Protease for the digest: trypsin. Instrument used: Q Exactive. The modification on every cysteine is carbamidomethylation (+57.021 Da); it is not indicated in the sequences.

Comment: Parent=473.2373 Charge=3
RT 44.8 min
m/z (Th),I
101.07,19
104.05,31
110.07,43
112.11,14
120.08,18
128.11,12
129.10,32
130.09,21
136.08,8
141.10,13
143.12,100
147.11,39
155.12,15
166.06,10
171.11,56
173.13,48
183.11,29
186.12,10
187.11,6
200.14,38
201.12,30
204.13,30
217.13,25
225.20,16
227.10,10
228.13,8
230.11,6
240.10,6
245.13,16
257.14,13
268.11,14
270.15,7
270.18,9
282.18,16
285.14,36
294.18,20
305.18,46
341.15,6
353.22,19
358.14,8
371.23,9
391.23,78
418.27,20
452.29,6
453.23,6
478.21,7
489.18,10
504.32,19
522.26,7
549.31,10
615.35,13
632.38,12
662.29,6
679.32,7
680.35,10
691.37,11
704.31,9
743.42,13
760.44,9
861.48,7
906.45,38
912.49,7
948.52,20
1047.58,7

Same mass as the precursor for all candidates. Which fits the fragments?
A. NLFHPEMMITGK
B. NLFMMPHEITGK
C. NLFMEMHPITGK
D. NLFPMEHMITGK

Answer: A

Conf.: 0.99
Explained peaks:
- y1, 147.11
- y2, 204.13
- y3, 305.18
- y4, 418.27
- y5, 549.31
- y6, 680.35
- y8, 906.45
- y9^2+, 522.26
- b2, 228.13
- y1-H2O, 129.10
- y1-NH3, 130.09
- y2-H2O, 186.12
- y2-NH3, 187.11
- y4-NH3^2+, 201.12
- a2, 200.14
- internal-PEM, 358.14
- internal-PEMM, 489.18
- M immonium, 104.05
- H immonium, 110.07
- F immonium, 120.08
Probably mixed in: AVVTVSTQQLPFK (3+), giving b2 171.11, b3 270.18, y2 294.18, b4 371.23, y3 391.23, y4 504.32, y5 632.38, y6 760.44, y8 948.52, y9 1047.58